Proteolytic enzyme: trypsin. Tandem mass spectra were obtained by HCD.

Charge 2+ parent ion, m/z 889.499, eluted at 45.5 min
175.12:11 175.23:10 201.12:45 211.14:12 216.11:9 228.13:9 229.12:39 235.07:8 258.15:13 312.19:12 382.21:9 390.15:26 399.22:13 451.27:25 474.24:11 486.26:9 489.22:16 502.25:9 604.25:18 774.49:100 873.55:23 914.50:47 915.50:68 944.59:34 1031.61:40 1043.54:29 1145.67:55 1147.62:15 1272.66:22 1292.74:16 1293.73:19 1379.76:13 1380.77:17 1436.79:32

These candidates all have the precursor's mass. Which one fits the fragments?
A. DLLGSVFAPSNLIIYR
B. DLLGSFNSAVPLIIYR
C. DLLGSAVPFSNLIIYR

Answer: B, DLLGSFNSAVPLIIYR. Matched b and y ions by option: 8 for A, 13 for B and 8 for C.

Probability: 99%
Ions assigned: 175.12 (y1), 201.12 (a2), 211.14 (int. PL), 229.12 (b2), 399.22 (b4), 451.27 (y3), 486.26 (b5), 774.49 (y6), 873.55 (y7), 944.59 (y8), 1031.61 (y9), 1145.67 (y10), 1292.74 (y11), 1379.76 (y12), 1380.77 (y12 isotope), 1436.79 (y13)